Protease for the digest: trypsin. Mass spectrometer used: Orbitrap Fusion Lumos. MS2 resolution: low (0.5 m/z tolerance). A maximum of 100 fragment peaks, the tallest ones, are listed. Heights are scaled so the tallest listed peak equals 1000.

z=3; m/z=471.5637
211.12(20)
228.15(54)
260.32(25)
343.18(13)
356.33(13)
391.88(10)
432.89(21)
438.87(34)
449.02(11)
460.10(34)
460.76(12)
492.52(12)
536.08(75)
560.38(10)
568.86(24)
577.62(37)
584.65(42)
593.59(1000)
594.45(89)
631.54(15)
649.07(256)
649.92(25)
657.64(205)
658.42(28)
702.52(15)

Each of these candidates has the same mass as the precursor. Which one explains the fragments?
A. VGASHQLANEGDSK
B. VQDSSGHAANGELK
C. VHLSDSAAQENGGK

It's B: VQDSSGHAANGELK.

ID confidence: 99%
Assigned peaks:
* 228.15 = b2
* 260.32 = y2
* 438.87 = y13+++
* 536.08 = y11++
* 577.62 = b12++
* 593.59 = y12++
* 657.64 = y13++